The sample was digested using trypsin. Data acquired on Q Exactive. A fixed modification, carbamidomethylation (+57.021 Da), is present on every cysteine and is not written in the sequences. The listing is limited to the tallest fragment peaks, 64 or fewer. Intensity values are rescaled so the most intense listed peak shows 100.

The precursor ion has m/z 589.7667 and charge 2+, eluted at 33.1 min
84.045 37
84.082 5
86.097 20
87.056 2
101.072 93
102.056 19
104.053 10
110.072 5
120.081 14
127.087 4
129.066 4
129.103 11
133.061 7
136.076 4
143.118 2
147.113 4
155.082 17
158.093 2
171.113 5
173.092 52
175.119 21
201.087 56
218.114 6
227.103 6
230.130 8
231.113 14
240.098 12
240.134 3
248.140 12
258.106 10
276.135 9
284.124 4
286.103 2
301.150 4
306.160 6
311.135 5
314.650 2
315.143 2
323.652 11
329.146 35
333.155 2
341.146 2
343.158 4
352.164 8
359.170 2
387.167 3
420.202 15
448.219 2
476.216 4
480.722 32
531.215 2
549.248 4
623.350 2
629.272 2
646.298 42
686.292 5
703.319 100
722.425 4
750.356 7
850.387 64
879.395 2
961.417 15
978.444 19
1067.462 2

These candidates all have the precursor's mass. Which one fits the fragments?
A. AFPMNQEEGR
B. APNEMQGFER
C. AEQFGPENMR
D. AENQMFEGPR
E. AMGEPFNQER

AEQFGPENMR, choice C. The matched b and y ions number 2 for A, 1 for B, 13 for C, 3 for D and 1 for E.

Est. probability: 99%
Matched peaks: 703.319: y6 | 101.072: Q immonium | 850.387: y7 | 201.087: b2 | 173.092: a2 | 646.298: y5 | 84.045: E-H2O immonium | 329.146: b3 | 480.722: y8-H2O^2+ | 175.119: y1 | 102.056: E immonium | 978.444: y8 | 155.082: internal GP | 420.202: y3 | 961.417: y8-NH3 | 120.081: F immonium | 248.140: internal QF-CO | 323.652: y5^2+ | 104.053: M immonium | 276.135: internal QF | 352.164: y6^2+ | 306.160: y2 | 227.103: internal PE | 686.292: y6-NH3 | 311.135: b3-H2O | 476.216: b4 | 343.158: y6-H2O^2+ | 549.248: y4 | 301.150: a3 | 127.087: internal GP-CO | 284.124: internal GPE | 315.143: y5-NH3^2+ | 629.272: y5-NH3 | 341.146: internal PEN | 158.093: y1-NH3 | 448.219: a4 | 87.056: N immonium | 333.155: internal QFG | 314.650: y5-H2O^2+